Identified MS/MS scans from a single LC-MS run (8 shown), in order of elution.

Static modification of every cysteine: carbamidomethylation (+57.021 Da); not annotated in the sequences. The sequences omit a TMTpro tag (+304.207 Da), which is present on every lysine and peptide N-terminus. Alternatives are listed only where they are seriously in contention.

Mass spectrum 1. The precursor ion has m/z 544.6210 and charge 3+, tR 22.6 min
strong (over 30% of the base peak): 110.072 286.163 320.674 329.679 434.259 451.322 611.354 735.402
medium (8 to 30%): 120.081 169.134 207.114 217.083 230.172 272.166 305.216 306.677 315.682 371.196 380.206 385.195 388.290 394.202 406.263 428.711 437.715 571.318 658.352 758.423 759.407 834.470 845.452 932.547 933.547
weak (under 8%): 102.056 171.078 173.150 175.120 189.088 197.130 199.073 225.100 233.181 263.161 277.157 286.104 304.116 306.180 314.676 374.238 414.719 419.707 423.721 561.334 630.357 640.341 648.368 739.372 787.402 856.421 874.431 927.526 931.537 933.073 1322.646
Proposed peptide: EHSESFCK
Certainty: confident
Cleavages seen: 7 of 7 | Precursor neutral mass: 1630.841 Da | Stretches of unproven order: none
Matched peaks: 451.322 [y1+], 611.354 [y2+], 306.180 [y2++], 758.423 [y3+], 845.452 [y4+], 434.259 [b1+], 571.318 [b2+], 286.163 [b2++], 658.352 [b3+], 329.679 [b3++], 787.402 [b4+], 394.202 [b4++], 874.431 [b5+], 437.715 [b5++], 414.719 [y4-NH3++], 277.157 [b2-H2O++], 640.341 [b3-H2O+], 320.674 [b3-H2O++], 385.195 [b4-H2O++], 856.421 [b5-H2O+], 428.711 [b5-H2O++], 406.263 [a1+], 630.357 [a3+], 189.088 [int SE-CO], 199.073 [int SE-H2O], 217.083 [int SE], 225.100 [int HS], 286.104 [int SES-H2O], 304.116 [int SES], 102.056 [immonium E], 110.072 [immonium H], 120.081 [immonium F], 305.216 [intact tag]

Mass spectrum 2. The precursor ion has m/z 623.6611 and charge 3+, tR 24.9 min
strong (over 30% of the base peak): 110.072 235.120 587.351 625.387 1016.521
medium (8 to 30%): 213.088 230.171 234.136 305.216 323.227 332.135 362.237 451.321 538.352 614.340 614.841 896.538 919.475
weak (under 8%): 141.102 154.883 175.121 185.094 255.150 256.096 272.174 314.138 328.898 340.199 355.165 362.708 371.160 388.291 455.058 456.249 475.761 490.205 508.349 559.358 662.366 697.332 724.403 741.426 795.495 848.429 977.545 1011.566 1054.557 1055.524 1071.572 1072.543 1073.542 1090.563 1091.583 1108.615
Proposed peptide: GPQHEPAGEVGSFPR
Certainty: confident
Cleavages seen: 9 of 14 | Precursor neutral mass: 1867.961 Da | Stretches of unproven order: P2-Q3, G8-E9, V10-F13
Matched peaks: 175.121 [y1+], 272.174 [y2+], 662.366 [y6+], 848.429 [y8+], 919.475 [y9+], 1016.521 [y10+], 362.237 [b1+], 587.351 [b3+], 724.403 [b4+], 362.708 [b4++], 475.761 [b6++], 255.150 [y2-NH3+], 697.332 [y13-NH3++], 559.358 [a3+], 355.165 [int EPAG], 110.072 [immonium H], 305.216 [intact tag]

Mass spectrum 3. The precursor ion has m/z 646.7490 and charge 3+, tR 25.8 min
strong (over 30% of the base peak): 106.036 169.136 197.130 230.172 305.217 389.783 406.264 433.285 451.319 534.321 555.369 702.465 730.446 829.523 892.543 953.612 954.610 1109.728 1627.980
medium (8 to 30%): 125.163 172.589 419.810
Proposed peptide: TQPVVPEKK
Certainty: confident
Cleavages seen: 5 of 8 | Precursor neutral mass: 1937.225 Da | Stretches of unproven order: P3-V4, P6-K8
Matched peaks: 451.319 [y1+], 1109.728 [y4+], 555.369 [y4++], 406.264 [b1+], 534.321 [b2+], 730.446 [b4+], 829.523 [b5+], 305.217 [intact tag]

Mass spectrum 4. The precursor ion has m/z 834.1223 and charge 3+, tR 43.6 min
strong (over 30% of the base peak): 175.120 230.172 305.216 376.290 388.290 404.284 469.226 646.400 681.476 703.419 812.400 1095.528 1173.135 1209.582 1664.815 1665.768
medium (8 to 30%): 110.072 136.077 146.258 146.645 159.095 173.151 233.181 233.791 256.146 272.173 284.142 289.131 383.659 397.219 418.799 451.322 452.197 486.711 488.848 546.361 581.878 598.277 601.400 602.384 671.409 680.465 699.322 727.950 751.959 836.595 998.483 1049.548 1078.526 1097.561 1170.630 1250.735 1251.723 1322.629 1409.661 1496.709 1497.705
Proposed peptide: VKPASAENPWLTEYMR
Certainty: confident
Cleavages seen: 13 of 15 | Precursor neutral mass: 2499.345 Da | Stretches of unproven order: P3-A4, Y14-M15
Matched peaks: 175.120 [y1+], 469.226 [y3+], 598.277 [y4+], 699.322 [y5+], 812.400 [y6+], 998.483 [y7+], 1095.528 [y8+], 1209.582 [y9+], 1409.661 [y11+], 1496.709 [y12+], 1664.815 [y14+], 404.284 [b1+], 836.595 [b2+], 418.799 [b2++], 546.361 [b5++], 581.878 [b6++], 646.400 [b7++], 703.419 [b8++], 751.959 [b9++], 289.131 [y2-NH3+], 452.197 [y3-NH3+], 1078.526 [y8-NH3+], 376.290 [a1+], 256.146 [int PW-CO], 284.142 [int PW], 601.400 [int KPA], 136.077 [immonium Y], 159.095 [immonium W], 305.216 [intact tag], 1497.705 [y12+ isotope]

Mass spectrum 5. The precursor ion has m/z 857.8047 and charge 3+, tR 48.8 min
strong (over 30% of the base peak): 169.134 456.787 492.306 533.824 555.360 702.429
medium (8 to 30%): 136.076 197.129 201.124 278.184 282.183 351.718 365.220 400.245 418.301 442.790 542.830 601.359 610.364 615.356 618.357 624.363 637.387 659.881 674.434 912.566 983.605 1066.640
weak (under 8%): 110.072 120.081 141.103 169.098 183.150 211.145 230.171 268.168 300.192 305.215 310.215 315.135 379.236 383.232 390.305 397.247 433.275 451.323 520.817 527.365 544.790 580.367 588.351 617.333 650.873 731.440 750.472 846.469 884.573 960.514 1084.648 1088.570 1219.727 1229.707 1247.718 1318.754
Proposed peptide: QGQIDNQYQSLLELGEK
Certainty: probable
Cleavages seen: 10 of 16 | Precursor neutral mass: 2570.392 Da | Stretches of unproven order: G2-Q3, Y8-E13
Matched peaks: 451.323 [y1+], 580.367 [y2+], 637.387 [y3+], 750.472 [y4+], 433.275 [b1+], 618.357 [b3+], 731.440 [b4+], 846.469 [b5+], 960.514 [b6+], 1088.570 [b7+], 588.351 [y8-NH3++], 136.076 [immonium Y], 305.215 [intact tag]

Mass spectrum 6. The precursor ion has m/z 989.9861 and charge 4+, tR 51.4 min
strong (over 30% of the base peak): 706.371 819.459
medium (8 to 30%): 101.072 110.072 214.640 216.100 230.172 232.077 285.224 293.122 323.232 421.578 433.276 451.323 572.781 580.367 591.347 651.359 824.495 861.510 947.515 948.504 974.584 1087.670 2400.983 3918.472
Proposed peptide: QASDLQQSQVACMQWFHGDHTMLEMIEK
Certainty: probable
Cleavages seen: 8 of 27 | Precursor neutral mass: 3955.915 Da | Stretches of unproven order: A2-S3, Q7-E24, M25-I26
Matched peaks: 451.323 [y1+], 580.367 [y2+], 824.495 [y4+], 433.276 [b1+], 591.347 [b3+], 706.371 [b4+], 819.459 [b5+], 947.515 [b6+], 216.100 [int QS], 232.077 [int AC], 101.072 [immonium Q], 110.072 [immonium H]

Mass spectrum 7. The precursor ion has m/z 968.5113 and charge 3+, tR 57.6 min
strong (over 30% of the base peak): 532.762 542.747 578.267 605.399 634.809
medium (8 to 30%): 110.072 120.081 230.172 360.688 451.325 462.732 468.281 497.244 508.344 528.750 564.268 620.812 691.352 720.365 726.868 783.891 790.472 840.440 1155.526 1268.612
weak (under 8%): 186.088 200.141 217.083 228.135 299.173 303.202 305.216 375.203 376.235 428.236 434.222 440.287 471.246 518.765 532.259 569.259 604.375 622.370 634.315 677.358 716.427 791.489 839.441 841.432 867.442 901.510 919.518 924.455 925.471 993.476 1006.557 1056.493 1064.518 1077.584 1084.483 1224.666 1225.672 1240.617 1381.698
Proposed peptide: YHDFGCALLANLFASEGQPGK
Certainty: confident
Cleavages seen: 18 of 20 | Precursor neutral mass: 2902.512 Da | Stretches of unproven order: H2-D3, G17-Q18
Matched peaks: 451.325 [y1+], 508.344 [y2+], 605.399 [y3+], 303.202 [y3++], 790.472 [y5+], 919.518 [y6+], 1006.557 [y7+], 1077.584 [y8+], 1224.666 [y9+], 468.281 [b1+], 720.365 [b3+], 360.688 [b3++], 867.442 [b4+], 434.222 [b4++], 924.455 [b5+], 462.732 [b5++], 1084.483 [b6+], 542.747 [b6++], 1155.526 [b7+], 578.267 [b7++], 1268.612 [b8+], 634.809 [b8++], 1381.698 [b9+], 691.352 [b9++], 726.868 [b10++], 783.891 [b11++], 840.440 [b12++], 716.427 [y4-NH3+], 901.510 [y6-H2O+], 569.259 [b7-H2O++], 440.287 [a1+], 839.441 [a4+], 1056.493 [a6+], 1240.617 [a8+], 186.088 [int AN], 200.141 [int NL-CO], 217.083 [int SE], 228.135 [int NL], 299.173 [int LAN], 375.203 [int NLF], 110.072 [immonium H], 120.081 [immonium F], 305.216 [intact tag], 1225.672 [y9+ isotope]

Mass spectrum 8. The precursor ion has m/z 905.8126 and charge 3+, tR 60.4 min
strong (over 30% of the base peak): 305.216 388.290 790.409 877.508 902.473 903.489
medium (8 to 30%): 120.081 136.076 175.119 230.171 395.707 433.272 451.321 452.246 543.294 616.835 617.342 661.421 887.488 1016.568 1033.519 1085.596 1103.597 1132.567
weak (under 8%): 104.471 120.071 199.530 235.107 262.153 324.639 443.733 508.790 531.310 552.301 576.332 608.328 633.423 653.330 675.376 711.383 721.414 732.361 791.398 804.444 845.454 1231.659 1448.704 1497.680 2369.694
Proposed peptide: QNQDLLSFYAVVMGLDNAAVSR
Certainty: confident
Cleavages seen: 15 of 21 | Precursor neutral mass: 2714.416 Da | Stretches of unproven order: N2-Q3, F8-A10, N17-V20
Matched peaks: 175.119 [y1+], 262.153 [y2+], 617.342 [y6+], 732.361 [y7+], 845.454 [y8+], 902.473 [y9+], 1033.519 [y10+], 1132.567 [y11+], 1231.659 [y12+], 433.272 [b1+], 675.376 [b3+], 790.409 [b4+], 903.489 [b5+], 1016.568 [b6+], 1103.597 [b7+], 1448.704 [y14-NH3+], 1085.596 [b7-H2O+], 120.081 [immonium F], 136.076 [immonium Y], 305.216 [intact tag]

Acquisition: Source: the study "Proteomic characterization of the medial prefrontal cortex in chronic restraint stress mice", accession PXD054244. organism=Mus musculus. Medial prefrontal cortex lysed in SDS buffer with protease inhibitors, reduced with DTT, alkylated with iodoacetamide, acetone precipitated, digested, TMT labelled; LC-MS/MS on Orbitrap Fusion Lumos. Experimental condition: material: medial prefrontal cortex. The digestion used trypsin. The instrument used was Orbitrap Fusion Lumos.